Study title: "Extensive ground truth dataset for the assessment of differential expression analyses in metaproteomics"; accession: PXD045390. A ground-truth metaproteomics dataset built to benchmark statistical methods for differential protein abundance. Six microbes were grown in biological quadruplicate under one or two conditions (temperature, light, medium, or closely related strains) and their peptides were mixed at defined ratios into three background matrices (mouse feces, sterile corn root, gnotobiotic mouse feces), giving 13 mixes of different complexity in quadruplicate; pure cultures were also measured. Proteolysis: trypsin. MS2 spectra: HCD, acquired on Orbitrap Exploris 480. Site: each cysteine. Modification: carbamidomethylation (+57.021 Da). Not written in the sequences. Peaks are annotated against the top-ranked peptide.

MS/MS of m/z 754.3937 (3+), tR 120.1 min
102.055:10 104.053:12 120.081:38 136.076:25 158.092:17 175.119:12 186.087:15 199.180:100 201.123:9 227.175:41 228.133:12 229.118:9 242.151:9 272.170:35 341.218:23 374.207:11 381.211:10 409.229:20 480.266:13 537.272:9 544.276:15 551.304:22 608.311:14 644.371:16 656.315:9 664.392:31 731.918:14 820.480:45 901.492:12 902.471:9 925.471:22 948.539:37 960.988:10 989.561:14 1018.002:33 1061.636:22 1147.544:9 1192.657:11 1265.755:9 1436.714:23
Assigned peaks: 102.055 -> immonium E, 104.053 -> immonium M, 158.092 -> y1-17, 175.119 -> y1, 186.087 -> internal NA, 199.180 -> a2, 227.175 -> b2, 228.133 -> internal IN, 242.151 -> internal LQ, 272.170 -> y2, 341.218 -> b3, 409.229 -> y3, 480.266 -> y4, 551.304 -> y5, 664.392 -> y6, 820.480 -> y8, 925.471 -> y18^2, 948.539 -> y9, 960.988 -> y19^2, 1018.002 -> y20^2, 1061.636 -> y10, 1192.657 -> y11, 1436.714 -> y13
Best candidate: LINAGADAVDEMLQGVLAAHPR
Conf.: almost certain, 99%
Other possibilities: n/a
Elemental formula: C97H161N29O31S
Calculated mass: 2260.1634 Da
Mass error: -1.8 ppm
Bond coverage: 14 of 21
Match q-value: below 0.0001
Neutral mass: 2260.159 Da
Residues the ladder does not order: G5-V9, D10-E11, G15-V16